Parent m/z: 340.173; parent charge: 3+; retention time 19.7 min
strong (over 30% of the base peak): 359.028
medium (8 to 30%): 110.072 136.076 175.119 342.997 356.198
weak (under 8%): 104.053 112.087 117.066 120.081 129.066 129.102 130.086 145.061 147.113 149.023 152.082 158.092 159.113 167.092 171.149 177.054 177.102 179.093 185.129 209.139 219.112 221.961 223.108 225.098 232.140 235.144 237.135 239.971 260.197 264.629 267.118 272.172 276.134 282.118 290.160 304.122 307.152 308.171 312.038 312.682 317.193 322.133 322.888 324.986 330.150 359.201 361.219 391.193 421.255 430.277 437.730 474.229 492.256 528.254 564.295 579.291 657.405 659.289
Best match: GSYSH(+57.02)LAAR, probability 0.90
Mods: carbamidomethylation on H5
Molecular formula: C43H67N15O14
Stretches of unproven order: G1-S2
Marked peaks:
110.072,imm H
112.087,imm R-17
117.066,a2
136.076,imm Y
145.061,b2
158.092,y1-17
175.119,y1
312.682,y5^2
317.193,y3
356.198,y6^2
430.277,y4
437.730,y7^2

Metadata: Proteolysis: trypsin. Run on Q Exactive HF, fragmented with HCD.